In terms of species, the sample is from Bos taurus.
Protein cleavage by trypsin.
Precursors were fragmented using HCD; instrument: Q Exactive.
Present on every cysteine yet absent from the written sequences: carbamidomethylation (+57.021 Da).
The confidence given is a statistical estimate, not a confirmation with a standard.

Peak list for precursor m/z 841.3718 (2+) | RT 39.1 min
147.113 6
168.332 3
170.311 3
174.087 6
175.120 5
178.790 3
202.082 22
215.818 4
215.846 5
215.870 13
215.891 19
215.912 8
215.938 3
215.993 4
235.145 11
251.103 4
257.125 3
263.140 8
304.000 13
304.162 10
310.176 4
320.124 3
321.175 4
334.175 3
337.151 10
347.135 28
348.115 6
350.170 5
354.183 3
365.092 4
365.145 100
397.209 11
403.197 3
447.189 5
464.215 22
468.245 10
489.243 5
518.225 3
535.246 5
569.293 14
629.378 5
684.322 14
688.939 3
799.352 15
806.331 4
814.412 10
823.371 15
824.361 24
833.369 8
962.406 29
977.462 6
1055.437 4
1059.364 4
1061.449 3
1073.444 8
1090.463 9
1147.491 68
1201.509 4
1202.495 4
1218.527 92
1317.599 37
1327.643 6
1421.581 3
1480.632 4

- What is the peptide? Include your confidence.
  NSYVAGQYDDTASYK (0.99)

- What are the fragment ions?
  147.11 → y1+
174.09 → a2+
202.08 → b2+
235.15 → internal YV-CO
251.10 → internal SY
257.13 → internal AGQ
263.14 → internal YV
310.18 → y2+
334.18 → internal YVA
337.15 → a3+
347.14 → b3-H2O+
348.12 → b3-NH3+
350.17 → internal SYV
365.15 → b3+
397.21 → y3+
447.19 → b4-NH3+
464.22 → b4+
468.25 → y4+
518.23 → b5-NH3+
535.25 → b5+
569.29 → y5+
684.32 → y6+
799.35 → y7+
962.41 → y8+
1073.44 → y9-NH3+
1090.46 → y9+
1147.49 → y10+
1201.51 → y11-NH3+
1218.53 → y11+
1317.60 → y12+

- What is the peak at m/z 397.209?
  That peak, m/z 397.209, is y3+: the last 3 residues (SYK), charge 1+.